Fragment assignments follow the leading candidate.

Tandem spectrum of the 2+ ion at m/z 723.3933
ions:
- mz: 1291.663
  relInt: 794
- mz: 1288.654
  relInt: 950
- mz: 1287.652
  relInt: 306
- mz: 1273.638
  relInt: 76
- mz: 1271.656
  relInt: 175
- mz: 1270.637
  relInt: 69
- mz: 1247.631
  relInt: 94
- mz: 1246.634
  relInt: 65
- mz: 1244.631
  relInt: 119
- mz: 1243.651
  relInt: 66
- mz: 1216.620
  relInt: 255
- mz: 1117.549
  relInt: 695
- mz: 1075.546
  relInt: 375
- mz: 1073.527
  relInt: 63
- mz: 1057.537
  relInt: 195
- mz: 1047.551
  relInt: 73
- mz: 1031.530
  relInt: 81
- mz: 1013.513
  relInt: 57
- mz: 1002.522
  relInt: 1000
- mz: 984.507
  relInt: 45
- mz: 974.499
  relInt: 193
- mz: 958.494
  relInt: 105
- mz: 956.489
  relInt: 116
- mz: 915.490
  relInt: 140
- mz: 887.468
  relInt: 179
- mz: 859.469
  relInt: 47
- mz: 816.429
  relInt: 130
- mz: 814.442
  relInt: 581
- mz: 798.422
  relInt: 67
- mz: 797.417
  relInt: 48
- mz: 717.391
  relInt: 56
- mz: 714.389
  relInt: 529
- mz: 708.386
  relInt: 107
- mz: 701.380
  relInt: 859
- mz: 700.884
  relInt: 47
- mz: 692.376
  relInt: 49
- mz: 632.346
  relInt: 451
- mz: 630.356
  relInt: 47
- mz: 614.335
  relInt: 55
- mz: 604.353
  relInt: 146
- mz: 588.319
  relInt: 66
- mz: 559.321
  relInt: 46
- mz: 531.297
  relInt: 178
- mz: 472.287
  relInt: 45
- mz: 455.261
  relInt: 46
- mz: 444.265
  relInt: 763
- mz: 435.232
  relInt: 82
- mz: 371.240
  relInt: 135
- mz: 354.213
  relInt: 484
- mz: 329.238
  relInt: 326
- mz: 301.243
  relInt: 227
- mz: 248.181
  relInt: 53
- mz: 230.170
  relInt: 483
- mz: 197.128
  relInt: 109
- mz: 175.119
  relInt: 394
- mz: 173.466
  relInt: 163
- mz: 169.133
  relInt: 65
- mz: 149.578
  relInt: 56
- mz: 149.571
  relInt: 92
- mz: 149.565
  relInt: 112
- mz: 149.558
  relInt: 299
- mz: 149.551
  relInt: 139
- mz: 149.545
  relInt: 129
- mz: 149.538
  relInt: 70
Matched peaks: y1 at 175.119; y3 at 371.240; y4 at 472.287; y5 at 559.321; y6 at 630.356; y7 at 717.391; y8 at 814.442; y9 at 915.490; y10 at 1002.522; y11 at 1117.549; b1 at 329.238; b2 at 444.265; b3 at 531.297; b4 at 632.346; b6 at 816.429; b7 at 887.468; b8 at 974.499; b9 at 1075.546; b11 at 1271.656; y3-NH3 at 354.213; y4-NH3 at 455.261; y8-NH3 at 797.417; y10-H2O at 984.507; b4-H2O at 614.335; b6-H2O at 798.422; b8-H2O at 956.489; b9-H2O at 1057.537; a1 at 301.243; a4 at 604.353; a7 at 859.469; a9 at 1047.551; precursor-H2O++ at 714.389; internal-PV-CO at 169.133; internal-PV at 197.128; cleaved tag at 230.170
Best candidate: (+229.16)-VDSTPSASTPVR
Match confidence: 99%
Error: -0.3 ppm
Explained intensity: 61%
Bond coverage: 10 of 11
Protein's organism: Chaetomium thermophilum
Observed mass: 1444.772 Da
Order not shown by the fragments: P10-V11

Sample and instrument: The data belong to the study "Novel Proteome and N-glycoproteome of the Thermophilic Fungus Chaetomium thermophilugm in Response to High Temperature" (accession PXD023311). Source species: Thermochaetoides thermophila. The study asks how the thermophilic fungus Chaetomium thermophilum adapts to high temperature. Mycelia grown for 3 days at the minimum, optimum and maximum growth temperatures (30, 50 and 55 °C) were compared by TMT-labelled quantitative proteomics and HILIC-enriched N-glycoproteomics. Sample details: strain: CGMCC 3.17990; material: mycelium; medium: CCM medium; time: 3 days growth; temperature: 30, 50 and 55 °C mixed in one TMT set; fraction: 15. Proteolysis was carried out with trypsin. Peptides were fragmented with HCD and the spectra were recorded on Q Exactive Plus.